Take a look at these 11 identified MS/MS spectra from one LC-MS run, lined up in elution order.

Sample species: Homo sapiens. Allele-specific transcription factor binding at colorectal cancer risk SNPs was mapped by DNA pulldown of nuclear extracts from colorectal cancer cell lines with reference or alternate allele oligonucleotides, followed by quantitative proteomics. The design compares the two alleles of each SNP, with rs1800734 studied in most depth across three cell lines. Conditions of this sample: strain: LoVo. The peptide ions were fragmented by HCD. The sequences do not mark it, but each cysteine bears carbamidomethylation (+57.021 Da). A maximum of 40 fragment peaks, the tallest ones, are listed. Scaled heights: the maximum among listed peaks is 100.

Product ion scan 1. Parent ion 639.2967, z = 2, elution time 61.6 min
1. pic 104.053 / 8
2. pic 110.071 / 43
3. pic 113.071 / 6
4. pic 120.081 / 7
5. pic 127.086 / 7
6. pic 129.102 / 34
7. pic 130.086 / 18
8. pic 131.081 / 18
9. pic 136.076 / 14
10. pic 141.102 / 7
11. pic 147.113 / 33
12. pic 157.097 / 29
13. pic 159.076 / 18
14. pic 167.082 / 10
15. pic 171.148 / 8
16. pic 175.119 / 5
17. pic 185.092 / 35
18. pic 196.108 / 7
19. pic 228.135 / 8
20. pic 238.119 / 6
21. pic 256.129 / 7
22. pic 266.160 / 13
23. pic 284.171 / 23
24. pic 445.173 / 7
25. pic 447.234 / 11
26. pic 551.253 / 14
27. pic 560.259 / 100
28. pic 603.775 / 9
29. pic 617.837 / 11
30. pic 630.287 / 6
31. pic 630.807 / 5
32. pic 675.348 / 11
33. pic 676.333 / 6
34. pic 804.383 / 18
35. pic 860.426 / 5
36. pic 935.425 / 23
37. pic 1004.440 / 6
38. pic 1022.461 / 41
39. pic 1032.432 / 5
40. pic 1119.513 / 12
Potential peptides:
1) ASPSMEDLYHK, 0.99
Labelled peaks: [(560.26, "y9++"), (110.07, "Imm-H"), (1022.46, "y8"), (185.09, "SP internal"), (129.10, "y1-H2O"), (147.11, "y1"), (157.10, "SP-CO internal"), (935.43, "y7"), (284.17, "y2"), (804.38, "y6"), (159.08, "b2"), (131.08, "a2"), (130.09, "y1-NH3"), (136.08, "Imm-Y"), (551.25, "y9-H2O++"), (266.16, "y2-H2O"), (1119.51, "y9"), (447.23, "y3"), (675.35, "y5"), (167.08, "SP-H2O internal"), (603.78, "y10++"), (228.14, "a3"), (104.05, "Imm-M"), (445.17, "PSME internal"), (256.13, "b3"), (238.12, "b3-H2O"), (1004.44, "y8-H2O"), (630.29, "prec-H2O++")]

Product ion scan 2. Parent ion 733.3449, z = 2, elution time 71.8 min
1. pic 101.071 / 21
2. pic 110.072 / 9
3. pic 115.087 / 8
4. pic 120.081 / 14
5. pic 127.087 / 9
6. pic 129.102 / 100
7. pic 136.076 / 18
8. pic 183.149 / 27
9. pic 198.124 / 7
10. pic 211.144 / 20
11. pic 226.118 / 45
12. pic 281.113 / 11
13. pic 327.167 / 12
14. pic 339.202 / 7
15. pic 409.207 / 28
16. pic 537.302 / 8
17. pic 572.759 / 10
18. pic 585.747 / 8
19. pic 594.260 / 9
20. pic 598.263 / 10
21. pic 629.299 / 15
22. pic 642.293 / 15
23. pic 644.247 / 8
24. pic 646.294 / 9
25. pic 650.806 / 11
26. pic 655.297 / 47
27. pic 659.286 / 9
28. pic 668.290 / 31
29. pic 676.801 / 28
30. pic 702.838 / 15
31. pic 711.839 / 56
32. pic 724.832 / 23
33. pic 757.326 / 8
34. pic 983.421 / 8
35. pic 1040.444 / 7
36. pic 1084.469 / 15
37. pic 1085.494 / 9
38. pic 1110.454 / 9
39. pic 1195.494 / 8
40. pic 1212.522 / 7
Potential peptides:
1) (+43.01)-LPQTSDDEKKDF, 0.99
Labelled peaks: [(129.10, "a1"), (655.30, "y11++"), (226.12, "PQ internal"), (668.29, "b6-NH3"), (409.21, "y3"), (724.83, "prec-NH3++"), (101.07, "Imm-Q"), (642.29, "b11-NH3++"), (1084.47, "y9"), (120.08, "Imm-F"), (327.17, "PQT internal"), (281.11, "y2"), (650.81, "b11++"), (598.26, "y10-NH3++"), (646.29, "y11-H2O++"), (983.42, "y8"), (537.30, "y4"), (644.25, "PQTSDD internal"), (1195.49, "y10-NH3"), (1212.52, "y10"), (1040.44, "b9-NH3"), (198.12, "PQ-CO internal")]

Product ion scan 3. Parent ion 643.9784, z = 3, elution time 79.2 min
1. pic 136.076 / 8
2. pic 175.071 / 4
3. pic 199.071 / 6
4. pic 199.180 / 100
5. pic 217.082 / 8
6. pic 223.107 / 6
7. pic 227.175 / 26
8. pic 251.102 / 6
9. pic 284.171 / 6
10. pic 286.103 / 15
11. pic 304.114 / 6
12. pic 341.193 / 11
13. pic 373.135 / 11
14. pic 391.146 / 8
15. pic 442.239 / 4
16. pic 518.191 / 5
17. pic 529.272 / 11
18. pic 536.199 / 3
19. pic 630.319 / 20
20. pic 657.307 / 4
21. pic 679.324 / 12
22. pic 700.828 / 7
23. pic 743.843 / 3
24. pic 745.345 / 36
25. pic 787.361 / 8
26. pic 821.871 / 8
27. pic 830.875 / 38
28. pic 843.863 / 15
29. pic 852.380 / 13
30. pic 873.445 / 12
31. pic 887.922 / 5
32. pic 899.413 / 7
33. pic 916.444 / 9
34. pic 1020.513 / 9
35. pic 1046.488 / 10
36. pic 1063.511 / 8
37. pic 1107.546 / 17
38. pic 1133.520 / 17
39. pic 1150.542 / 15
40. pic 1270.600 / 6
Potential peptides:
1) (+43.01)-IISSESYSFKDTSTGHK, 0.99
Labelled peaks: [(830.88, "y15++"), (745.35, "y7"), (630.32, "y6"), (1107.55, "y10"), (286.10, "SSE-H2O internal"), (873.45, "y8"), (679.32, "y12++"), (529.27, "y5"), (341.19, "y3"), (1020.51, "y9"), (821.87, "y15-H2O++"), (787.36, "y14++"), (136.08, "Imm-Y"), (391.15, "SSES internal"), (284.17, "y2"), (304.11, "SSE internal"), (1270.60, "y11"), (442.24, "y4"), (743.84, "y13++")]

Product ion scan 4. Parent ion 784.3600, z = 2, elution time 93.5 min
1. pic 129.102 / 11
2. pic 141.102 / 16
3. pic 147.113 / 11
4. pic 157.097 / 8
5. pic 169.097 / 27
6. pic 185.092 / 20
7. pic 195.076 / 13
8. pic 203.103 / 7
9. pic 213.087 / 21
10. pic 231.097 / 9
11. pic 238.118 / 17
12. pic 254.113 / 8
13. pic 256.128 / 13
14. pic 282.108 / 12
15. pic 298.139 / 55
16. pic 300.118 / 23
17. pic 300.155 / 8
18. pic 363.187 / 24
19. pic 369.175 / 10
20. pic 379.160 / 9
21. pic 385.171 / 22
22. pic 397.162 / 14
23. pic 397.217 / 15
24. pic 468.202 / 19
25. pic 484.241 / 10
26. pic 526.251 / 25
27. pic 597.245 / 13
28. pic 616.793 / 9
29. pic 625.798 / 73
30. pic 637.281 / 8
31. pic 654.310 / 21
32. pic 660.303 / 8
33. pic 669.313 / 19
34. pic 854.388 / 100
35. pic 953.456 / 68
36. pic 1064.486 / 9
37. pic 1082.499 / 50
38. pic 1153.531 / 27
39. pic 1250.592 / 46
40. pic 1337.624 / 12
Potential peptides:
1) ETSPAEVAEQYSEK, 0.99
Labelled peaks: [(854.39, "y7"), (625.80, "y11++"), (953.46, "y8"), (298.14, "PAE internal"), (1082.50, "y9"), (1250.59, "y11"), (1153.53, "y10"), (169.10, "PA internal"), (526.25, "y4"), (363.19, "y3"), (300.12, "b3-H2O"), (385.17, "SPAE internal"), (654.31, "y5"), (213.09, "b2-H2O"), (185.09, "SP internal"), (669.31, "y12++"), (238.12, "SPA-H2O internal"), (141.10, "PA-CO internal"), (256.13, "SPA internal"), (597.25, "b6-H2O"), (1337.62, "y12"), (147.11, "y1"), (129.10, "y1-H2O"), (1064.49, "y9-H2O"), (231.10, "b2"), (379.16, "QYS internal"), (616.79, "y11-H2O++"), (637.28, "y5-NH3"), (300.16, "AEV internal"), (660.30, "y12-H2O++"), (157.10, "SP-CO internal"), (203.10, "a2")]

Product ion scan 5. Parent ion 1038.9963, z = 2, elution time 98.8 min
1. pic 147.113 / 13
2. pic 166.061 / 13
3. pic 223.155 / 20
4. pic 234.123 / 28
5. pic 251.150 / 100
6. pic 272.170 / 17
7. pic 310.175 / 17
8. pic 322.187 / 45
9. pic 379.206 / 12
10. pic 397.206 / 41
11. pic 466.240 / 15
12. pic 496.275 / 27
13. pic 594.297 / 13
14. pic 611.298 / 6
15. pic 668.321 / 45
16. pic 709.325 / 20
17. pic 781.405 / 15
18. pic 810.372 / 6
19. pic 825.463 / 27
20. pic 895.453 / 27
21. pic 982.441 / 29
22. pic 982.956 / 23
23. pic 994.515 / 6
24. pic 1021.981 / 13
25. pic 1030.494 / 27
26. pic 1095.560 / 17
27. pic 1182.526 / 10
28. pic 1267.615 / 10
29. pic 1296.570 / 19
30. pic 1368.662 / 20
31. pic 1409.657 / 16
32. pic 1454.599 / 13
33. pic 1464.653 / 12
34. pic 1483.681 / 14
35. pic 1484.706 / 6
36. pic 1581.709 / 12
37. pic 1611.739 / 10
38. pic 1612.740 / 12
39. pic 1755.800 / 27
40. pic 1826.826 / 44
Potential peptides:
1) LHAGSGADTGDTVNIGDVSYK, 0.99
Labelled peaks: [(251.15, "b2"), (668.32, "y6"), (322.19, "b3"), (1826.83, "y19"), (397.21, "y3"), (1755.80, "y18"), (895.45, "y8"), (1030.49, "prec-NH3++"), (496.28, "y4"), (223.16, "a2"), (709.33, "b8"), (1368.66, "y13"), (1296.57, "b14"), (310.18, "y2"), (1095.56, "y10"), (1409.66, "b15"), (781.41, "y7"), (466.24, "b5"), (1483.68, "y14"), (594.30, "b7"), (147.11, "y1"), (1581.71, "b17"), (379.21, "b4"), (1612.74, "y16 13C"), (1182.53, "b13"), (1267.62, "y12"), (1611.74, "y16"), (611.30, "y5"), (994.52, "y9"), (810.37, "b9")]

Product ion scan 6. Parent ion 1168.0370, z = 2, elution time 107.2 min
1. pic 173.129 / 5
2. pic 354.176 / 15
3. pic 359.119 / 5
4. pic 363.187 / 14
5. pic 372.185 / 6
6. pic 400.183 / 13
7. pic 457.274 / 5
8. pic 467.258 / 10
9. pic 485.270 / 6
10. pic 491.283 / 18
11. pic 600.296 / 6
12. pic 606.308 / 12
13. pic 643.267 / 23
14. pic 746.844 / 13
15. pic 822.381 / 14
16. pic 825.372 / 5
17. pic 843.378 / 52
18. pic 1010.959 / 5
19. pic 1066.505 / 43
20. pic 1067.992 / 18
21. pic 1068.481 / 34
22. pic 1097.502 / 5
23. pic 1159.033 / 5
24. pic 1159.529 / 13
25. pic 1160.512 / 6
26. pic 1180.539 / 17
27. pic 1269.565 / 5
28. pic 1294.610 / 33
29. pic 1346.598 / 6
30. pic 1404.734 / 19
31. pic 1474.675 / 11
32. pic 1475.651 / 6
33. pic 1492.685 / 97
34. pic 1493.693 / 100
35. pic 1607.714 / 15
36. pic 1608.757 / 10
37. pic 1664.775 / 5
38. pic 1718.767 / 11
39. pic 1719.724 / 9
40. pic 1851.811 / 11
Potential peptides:
1) SIGGGIDQDPSQNPFSEDKTDK, 0.99
Labelled peaks: [(1493.69, "y13 13C"), (1492.69, "y13"), (843.38, "b9"), (1066.51, "y9"), (1067.99, "y20++"), (491.28, "y4"), (1180.54, "y10"), (1607.71, "y14"), (354.18, "b5-H2O"), (822.38, "y7"), (363.19, "y3"), (1159.53, "prec-NH3++"), (746.84, "y13++"), (606.31, "y5"), (1718.77, "y15-NH3"), (1474.68, "y13-H2O"), (467.26, "b6-H2O"), (600.30, "b7"), (372.19, "b5"), (485.27, "b6"), (1475.65, "y13-NH3"), (173.13, "a2"), (1269.57, "b13"), (825.37, "b9-H2O"), (457.27, "a6"), (359.12, "DQD internal"), (1010.96, "y18++"), (1159.03, "prec-H2O++")]

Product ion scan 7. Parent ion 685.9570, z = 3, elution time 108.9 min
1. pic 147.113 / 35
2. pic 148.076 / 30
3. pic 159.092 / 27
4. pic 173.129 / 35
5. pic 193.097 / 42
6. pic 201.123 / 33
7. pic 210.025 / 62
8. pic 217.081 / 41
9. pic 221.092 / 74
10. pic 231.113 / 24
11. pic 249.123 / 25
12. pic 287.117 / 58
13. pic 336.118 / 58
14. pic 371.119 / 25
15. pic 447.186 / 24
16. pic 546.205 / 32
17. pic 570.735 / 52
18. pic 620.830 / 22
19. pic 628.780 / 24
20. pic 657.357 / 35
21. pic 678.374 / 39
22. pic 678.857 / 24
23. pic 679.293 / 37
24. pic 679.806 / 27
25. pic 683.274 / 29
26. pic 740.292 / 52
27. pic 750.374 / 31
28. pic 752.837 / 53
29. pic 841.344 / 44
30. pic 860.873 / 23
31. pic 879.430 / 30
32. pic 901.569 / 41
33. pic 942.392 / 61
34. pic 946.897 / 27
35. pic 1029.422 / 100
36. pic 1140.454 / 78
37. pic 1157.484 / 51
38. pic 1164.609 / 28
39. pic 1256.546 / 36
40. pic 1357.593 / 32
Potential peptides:
1) YGDSEFTVQSTTGHCVHM, 0.99
Labelled peaks: [(1029.42, "y9"), (1140.45, "y10-NH3"), (221.09, "b2"), (942.39, "y8"), (287.12, "y2"), (336.12, "b3"), (752.84, "y13++"), (570.74, "y10-NH3++"), (740.29, "y6"), (1157.48, "y10"), (841.34, "y7"), (193.10, "a2"), (217.08, "SE internal"), (1256.55, "y11"), (173.13, "TV-CO internal"), (201.12, "TV internal"), (1357.59, "y12"), (683.27, "y5"), (946.90, "y17++"), (249.12, "FT internal"), (231.11, "FT-H2O internal"), (628.78, "y11++"), (860.87, "y15++")]

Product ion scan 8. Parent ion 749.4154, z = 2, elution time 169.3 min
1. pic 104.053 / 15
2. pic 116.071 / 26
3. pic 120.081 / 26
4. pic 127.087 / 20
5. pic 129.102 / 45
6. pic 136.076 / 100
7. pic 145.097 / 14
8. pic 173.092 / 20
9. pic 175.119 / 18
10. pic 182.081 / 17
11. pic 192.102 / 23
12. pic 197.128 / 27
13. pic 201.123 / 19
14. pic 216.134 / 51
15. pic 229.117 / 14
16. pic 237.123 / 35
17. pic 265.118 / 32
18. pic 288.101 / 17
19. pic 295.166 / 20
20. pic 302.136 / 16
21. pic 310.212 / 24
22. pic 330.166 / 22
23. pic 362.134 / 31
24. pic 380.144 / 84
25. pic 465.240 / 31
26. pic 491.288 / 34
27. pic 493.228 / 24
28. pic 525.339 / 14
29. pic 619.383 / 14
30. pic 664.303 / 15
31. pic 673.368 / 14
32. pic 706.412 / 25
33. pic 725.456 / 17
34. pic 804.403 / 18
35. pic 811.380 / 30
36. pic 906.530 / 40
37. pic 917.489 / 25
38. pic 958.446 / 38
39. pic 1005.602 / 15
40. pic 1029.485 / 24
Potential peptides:
1) YTDLVTVSKPVIY, 0.99
Labelled peaks: [(136.08, "Imm-Y"), (380.14, "b3"), (216.13, "SK internal"), (906.53, "y8"), (237.12, "a2"), (491.29, "y4"), (265.12, "b2"), (362.13, "b3-H2O"), (197.13, "PV internal"), (706.41, "y6"), (310.21, "PVI internal"), (493.23, "b4"), (330.17, "TDL internal"), (295.17, "y2"), (201.12, "VT internal"), (182.08, "y1"), (1005.60, "y9"), (229.12, "DL internal"), (619.38, "y5")]

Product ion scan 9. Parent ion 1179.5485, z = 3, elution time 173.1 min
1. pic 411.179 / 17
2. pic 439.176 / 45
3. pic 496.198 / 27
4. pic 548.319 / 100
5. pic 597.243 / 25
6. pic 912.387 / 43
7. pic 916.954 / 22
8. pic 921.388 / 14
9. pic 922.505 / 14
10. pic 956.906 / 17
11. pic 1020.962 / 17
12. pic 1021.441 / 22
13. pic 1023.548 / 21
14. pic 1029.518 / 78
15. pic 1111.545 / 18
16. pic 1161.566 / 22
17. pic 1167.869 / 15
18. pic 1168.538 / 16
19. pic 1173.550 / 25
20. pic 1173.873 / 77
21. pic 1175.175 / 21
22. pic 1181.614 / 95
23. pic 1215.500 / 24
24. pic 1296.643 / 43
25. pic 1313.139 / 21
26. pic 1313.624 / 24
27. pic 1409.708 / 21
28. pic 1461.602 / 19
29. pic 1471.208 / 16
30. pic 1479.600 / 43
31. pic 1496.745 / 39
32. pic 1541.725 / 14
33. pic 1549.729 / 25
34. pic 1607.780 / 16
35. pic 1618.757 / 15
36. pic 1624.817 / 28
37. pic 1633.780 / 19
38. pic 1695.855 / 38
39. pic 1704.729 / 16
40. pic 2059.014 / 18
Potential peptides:
1) (+42.01)-MQHGTSLDSTDTYPQHAQSLDGTTSSSIPLYR, 0.99
Labelled peaks: [(548.32, "y4"), (1181.61, "y11"), (1029.52, "y19++"), (1173.87, "prec-NH3+++"), (439.18, "b3"), (1479.60, "b13"), (912.39, "b8"), (1296.64, "y12"), (1496.75, "y14"), (1695.86, "y16"), (1624.82, "y15"), (496.20, "b4"), (597.24, "b5"), (1549.73, "y29++"), (1173.55, "prec-H2O+++"), (1215.50, "b11"), (916.95, "y17++"), (1161.57, "y21++"), (1409.71, "y13"), (1023.55, "y9"), (1313.14, "y24++"), (1461.60, "b13-H2O"), (956.91, "b17++"), (411.18, "a3"), (1704.73, "b15"), (1607.78, "y15-NH3"), (921.39, "b16++"), (922.51, "y8")]

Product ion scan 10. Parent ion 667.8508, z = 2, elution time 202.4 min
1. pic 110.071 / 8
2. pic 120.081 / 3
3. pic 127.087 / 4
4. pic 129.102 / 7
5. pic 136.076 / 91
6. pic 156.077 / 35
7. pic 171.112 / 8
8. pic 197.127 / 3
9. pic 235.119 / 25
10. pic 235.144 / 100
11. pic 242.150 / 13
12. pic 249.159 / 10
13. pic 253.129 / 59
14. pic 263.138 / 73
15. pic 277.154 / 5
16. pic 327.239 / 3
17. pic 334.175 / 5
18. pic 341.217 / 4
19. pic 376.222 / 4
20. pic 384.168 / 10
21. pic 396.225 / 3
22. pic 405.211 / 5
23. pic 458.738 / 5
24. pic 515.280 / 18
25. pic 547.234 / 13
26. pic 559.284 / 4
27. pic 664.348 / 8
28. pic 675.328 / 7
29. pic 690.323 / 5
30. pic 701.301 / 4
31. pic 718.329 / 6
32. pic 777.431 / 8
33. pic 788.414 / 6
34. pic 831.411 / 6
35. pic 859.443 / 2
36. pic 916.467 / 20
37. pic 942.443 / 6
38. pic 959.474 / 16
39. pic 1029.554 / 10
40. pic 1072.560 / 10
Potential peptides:
1) (+43.01)-VYLGALKYMPH, 0.99
Labelled peaks: [(136.08, "Imm-Y"), (253.13, "y2"), (156.08, "y1"), (235.12, "y2-H2O"), (916.47, "y8"), (515.28, "y9++"), (547.23, "y4"), (242.15, "LGA internal"), (384.17, "y3"), (1029.55, "y9"), (249.16, "YL-CO internal"), (110.07, "Imm-H"), (171.11, "LG internal"), (675.33, "y5"), (788.41, "y6"), (277.15, "YL internal"), (458.74, "y8++"), (405.21, "YLGA internal"), (334.18, "YLG internal"), (859.44, "y7")]

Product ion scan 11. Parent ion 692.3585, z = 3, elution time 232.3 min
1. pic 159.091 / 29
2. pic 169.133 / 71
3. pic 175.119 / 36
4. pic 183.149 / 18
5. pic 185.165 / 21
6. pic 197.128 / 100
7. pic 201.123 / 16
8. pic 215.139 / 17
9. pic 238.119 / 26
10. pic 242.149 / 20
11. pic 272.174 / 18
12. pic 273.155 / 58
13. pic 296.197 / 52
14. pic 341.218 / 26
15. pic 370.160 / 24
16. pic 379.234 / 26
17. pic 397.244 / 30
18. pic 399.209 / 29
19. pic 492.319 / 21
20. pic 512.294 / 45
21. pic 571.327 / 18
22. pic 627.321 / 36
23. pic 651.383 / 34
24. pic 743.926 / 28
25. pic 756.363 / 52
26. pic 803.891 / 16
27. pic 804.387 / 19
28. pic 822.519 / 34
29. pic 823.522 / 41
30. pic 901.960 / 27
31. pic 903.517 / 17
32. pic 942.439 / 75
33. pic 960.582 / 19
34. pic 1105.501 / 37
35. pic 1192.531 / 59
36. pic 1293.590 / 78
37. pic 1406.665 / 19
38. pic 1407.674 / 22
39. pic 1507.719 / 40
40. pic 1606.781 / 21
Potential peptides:
1) (+43.01)-TKPVVTLTSYWEDISHR, 0.99
Labelled peaks: [(197.13, "PV internal"), (1293.59, "y10"), (942.44, "y7"), (169.13, "PV-CO internal"), (1192.53, "y9"), (273.16, "b2"), (756.36, "y6"), (296.20, "PVV internal"), (512.29, "y4"), (1507.72, "y12"), (1105.50, "y8"), (175.12, "y1"), (627.32, "y5"), (651.38, "b6-H2O"), (397.24, "PVVT internal"), (399.21, "y3"), (159.09, "Imm-W"), (901.96, "y15++"), (1407.67, "y11 13C"), (1606.78, "y13"), (804.39, "y13++ 13C"), (1406.67, "y11"), (215.14, "TL internal"), (201.12, "VT internal"), (803.89, "y13++")]